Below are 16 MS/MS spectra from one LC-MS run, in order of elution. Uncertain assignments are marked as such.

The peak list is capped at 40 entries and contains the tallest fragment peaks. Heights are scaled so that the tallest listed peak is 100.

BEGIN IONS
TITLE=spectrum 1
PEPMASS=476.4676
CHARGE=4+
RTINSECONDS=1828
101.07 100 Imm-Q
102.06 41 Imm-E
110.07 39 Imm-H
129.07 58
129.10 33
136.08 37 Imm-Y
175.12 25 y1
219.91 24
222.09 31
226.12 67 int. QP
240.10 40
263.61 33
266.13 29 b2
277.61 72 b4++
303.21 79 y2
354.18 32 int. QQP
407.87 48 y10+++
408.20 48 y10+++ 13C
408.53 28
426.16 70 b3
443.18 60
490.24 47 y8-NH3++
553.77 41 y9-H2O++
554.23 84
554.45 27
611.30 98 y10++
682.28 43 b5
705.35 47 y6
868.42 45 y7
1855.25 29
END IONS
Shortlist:
* HQC[Carbamidomethyl]QQPQQYTEGDKR [99%]

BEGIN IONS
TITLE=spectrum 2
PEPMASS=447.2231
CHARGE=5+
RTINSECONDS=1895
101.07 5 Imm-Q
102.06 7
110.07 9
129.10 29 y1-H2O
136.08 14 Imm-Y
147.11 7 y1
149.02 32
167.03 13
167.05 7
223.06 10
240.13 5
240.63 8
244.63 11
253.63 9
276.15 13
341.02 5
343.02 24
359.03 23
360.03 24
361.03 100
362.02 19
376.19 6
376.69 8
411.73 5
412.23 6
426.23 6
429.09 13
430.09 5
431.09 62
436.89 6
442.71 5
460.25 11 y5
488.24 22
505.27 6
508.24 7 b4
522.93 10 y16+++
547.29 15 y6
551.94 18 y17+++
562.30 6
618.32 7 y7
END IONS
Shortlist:
* TKDYASGGAQKTKDYASGGAQK [90%]

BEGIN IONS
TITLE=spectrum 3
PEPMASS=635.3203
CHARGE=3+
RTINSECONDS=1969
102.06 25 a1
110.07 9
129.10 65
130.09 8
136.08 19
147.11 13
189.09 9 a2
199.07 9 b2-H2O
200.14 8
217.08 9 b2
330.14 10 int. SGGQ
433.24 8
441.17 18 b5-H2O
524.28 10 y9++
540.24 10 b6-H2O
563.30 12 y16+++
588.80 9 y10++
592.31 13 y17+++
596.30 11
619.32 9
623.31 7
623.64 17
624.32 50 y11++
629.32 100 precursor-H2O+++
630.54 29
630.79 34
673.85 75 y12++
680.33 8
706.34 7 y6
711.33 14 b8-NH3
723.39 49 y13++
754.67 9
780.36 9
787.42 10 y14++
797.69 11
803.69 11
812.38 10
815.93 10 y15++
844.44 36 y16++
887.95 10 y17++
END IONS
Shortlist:
* ESGGQVVAEKGRETETAR [99%]

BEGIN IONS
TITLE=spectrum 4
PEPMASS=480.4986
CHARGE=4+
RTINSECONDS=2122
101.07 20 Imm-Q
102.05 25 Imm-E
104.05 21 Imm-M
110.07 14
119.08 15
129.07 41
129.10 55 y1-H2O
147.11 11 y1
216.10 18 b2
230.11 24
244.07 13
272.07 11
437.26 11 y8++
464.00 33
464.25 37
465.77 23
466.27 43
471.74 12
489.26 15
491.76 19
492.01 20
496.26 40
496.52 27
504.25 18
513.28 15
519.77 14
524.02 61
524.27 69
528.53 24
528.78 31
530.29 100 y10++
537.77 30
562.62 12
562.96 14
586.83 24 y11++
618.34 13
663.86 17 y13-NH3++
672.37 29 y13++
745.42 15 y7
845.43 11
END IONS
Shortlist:
* TNQTMGNIGEKAQAAKEK [90%]

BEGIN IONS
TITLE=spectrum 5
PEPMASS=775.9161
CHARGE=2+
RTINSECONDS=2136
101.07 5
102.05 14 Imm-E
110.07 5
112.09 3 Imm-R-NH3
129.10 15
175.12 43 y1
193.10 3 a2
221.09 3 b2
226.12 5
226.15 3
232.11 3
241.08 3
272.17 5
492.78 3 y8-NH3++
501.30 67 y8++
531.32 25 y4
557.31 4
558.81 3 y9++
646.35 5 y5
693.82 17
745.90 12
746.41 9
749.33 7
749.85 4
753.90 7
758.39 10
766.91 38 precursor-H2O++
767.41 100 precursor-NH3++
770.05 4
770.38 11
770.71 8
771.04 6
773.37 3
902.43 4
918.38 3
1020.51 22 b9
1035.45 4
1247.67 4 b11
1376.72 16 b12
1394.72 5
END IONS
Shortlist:
* GYLTDKARDVKER [99%]

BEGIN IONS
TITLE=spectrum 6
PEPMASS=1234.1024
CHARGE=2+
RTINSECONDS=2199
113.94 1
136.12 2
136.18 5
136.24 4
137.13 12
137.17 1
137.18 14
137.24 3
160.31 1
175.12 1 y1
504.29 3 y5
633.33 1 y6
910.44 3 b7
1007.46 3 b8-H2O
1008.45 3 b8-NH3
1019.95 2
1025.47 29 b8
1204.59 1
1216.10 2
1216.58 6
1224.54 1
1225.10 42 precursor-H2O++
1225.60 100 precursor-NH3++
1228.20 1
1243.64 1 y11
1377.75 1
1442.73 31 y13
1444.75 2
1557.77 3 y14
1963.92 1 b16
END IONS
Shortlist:
* QRESYFVDAQPQQKEEGSKGR [90%]

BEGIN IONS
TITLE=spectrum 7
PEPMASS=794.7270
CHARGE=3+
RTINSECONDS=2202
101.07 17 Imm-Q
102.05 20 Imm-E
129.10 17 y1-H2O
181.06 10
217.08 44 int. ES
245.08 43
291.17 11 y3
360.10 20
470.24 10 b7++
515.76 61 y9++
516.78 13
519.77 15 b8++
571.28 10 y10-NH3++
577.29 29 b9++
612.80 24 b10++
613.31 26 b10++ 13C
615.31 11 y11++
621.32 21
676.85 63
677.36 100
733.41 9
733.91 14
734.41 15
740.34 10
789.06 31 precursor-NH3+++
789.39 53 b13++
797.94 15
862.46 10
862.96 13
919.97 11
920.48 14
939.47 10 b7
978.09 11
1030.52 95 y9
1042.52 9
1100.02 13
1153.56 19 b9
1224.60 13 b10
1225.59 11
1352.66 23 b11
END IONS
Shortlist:
* KQRESYFVDAQPQQKEEGSK [90%]

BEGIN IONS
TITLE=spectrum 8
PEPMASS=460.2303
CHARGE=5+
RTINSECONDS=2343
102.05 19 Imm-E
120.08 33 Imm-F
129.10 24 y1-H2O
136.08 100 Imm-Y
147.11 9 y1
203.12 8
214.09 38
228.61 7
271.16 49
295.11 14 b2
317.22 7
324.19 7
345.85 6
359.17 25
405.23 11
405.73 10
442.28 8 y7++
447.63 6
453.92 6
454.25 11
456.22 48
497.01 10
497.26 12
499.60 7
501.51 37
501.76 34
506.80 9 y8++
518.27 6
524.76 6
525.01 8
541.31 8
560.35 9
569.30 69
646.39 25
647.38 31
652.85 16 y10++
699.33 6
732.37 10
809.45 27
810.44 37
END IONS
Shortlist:
* FM[Oxidation]PEKGSAEYEELRKNPQK [90%]
Likely interfering peptide: SRDPIYSNKLGK [z=3] - y3 at 317.22, b3 at 359.17, b4 at 456.22, b5 at 569.30, y6 at 646.39, b6 at 732.37, y7 at 809.45

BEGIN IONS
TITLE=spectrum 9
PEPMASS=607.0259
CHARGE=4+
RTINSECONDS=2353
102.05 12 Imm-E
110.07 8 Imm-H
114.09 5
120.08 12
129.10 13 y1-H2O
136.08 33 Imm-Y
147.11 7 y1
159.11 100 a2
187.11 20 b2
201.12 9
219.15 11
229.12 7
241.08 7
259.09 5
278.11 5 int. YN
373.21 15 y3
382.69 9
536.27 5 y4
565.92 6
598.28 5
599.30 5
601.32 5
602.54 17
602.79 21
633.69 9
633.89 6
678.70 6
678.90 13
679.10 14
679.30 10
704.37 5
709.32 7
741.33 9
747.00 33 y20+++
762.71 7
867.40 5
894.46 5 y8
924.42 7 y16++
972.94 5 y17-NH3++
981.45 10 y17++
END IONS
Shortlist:
* SVGGYNDDTNKQHDTTGVYPEK [90%]

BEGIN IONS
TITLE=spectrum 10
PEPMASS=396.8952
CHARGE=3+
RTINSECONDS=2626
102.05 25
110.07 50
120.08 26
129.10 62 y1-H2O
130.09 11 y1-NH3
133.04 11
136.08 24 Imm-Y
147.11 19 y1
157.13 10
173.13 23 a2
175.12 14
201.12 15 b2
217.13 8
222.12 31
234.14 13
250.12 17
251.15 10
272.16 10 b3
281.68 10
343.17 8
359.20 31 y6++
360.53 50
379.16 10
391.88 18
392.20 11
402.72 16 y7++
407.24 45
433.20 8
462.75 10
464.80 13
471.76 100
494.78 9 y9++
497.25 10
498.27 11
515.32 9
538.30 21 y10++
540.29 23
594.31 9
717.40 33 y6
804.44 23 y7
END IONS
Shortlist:
* LSALSPGRYPK [99%]

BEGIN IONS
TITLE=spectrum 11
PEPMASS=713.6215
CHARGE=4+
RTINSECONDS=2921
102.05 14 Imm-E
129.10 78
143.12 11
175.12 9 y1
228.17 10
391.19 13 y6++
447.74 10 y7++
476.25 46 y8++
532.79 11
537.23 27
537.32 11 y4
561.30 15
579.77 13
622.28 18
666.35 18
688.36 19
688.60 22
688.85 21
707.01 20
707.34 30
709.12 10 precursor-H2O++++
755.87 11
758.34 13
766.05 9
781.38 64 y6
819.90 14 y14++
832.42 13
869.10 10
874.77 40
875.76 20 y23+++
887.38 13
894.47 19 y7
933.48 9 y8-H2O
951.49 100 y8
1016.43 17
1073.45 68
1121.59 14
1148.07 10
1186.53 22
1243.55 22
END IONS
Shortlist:
* LLSPIFGRNSQITSRDDGIEDYKAR [45%]
* LLSPIFGRNSQLTSRDDGIEDYKAR [45%]
Likely interfering peptide: SGEERAQEEGIGIDESKFR [z=3] - y5 at 666.35, b7 at 758.34, b8 at 887.38, b9 at 1016.43, b10 at 1073.45, y10 at 1121.59, b11 at 1186.53, b12 at 1243.55

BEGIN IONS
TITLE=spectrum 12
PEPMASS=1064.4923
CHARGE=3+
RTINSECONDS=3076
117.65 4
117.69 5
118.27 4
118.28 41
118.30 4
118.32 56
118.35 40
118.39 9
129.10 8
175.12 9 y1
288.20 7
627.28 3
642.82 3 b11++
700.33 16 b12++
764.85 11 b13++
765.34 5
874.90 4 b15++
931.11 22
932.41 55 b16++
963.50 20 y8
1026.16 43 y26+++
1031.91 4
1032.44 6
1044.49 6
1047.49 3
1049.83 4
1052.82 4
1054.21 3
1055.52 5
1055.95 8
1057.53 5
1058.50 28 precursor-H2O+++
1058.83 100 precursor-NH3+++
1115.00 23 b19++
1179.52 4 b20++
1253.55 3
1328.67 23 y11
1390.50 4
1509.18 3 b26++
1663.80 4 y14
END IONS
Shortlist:
* DIGDINRTNERDEGYDLHDEANFKQAR [90%]

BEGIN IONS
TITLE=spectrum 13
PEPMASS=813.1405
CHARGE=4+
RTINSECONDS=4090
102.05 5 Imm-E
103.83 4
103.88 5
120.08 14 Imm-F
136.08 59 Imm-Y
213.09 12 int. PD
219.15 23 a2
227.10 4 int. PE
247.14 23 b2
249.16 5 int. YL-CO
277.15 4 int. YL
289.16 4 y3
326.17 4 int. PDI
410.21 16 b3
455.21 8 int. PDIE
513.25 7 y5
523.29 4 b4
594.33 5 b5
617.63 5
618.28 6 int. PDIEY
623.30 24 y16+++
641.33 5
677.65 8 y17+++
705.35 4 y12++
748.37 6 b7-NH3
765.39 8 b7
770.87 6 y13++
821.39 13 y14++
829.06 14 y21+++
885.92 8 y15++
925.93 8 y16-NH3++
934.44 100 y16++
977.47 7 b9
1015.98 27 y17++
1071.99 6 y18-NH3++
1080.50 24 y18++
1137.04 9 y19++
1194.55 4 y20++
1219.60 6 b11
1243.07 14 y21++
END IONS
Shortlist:
* VFYLAGNPDIEYPETMQQQQQQKSHGGR [99%]

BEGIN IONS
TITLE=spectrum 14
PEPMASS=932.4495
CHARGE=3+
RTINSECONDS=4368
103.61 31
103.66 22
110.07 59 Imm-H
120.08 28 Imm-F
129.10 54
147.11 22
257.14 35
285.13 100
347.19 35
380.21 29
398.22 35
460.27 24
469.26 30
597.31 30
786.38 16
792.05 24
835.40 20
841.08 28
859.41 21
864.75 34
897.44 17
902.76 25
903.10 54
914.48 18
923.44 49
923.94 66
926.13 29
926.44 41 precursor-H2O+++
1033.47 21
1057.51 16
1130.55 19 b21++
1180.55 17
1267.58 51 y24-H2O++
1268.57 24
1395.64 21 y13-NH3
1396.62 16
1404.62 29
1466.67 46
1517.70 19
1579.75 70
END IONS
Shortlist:
* SRVGFSTSSLHSHGVKC[Carbamidomethyl]GDLFNFANA [60%]
Likely interfering peptide: HFLAQSFNTNEDIAEK [z=2] - y1 at 147.11, b2 at 285.13, y3 at 347.19, b3 at 398.22, y4 at 460.27, b4 at 469.26, b5 at 597.31, y9 at 1033.47, y10 at 1180.55, b12 at 1404.62, y13 at 1466.67, b13 at 1517.70, y14 at 1579.75

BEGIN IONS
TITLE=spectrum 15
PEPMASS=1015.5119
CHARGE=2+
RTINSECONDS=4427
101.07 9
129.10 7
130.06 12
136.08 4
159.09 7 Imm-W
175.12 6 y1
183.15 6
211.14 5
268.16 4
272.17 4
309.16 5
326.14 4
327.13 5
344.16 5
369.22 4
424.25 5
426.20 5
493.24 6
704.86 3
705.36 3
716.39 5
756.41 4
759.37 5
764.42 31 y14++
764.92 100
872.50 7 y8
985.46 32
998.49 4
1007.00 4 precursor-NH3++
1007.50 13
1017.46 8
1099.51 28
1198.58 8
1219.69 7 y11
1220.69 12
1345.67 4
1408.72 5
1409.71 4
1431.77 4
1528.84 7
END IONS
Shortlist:
* NSWDPPNPHIGINVNSIR [60%]

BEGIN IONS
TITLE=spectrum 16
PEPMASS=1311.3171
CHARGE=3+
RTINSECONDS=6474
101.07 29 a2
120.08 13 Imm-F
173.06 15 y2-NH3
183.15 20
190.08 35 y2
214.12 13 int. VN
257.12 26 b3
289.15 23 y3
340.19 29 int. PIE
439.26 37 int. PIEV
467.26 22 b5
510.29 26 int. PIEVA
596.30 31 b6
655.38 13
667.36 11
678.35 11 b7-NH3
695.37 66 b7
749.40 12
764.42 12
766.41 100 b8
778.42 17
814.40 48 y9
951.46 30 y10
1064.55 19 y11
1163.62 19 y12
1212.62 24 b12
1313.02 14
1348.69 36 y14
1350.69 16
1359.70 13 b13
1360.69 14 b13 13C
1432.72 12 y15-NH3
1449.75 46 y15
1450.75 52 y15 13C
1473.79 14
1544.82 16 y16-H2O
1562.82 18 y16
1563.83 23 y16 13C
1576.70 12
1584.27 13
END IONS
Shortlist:
* AGQPIEVAPSYVFLASNQC[Carbamidomethyl]SSYITGQVLHPNGGTVVNG [90%]

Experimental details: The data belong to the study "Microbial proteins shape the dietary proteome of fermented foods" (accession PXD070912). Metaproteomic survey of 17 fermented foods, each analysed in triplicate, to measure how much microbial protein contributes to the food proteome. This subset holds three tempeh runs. The sample: material: tempeh; extract: SDS lysate, S-Trap tryptic peptides. Proteolysis: trypsin. The instrument was Orbitrap Exploris 480, and the fragmentation method was HCD.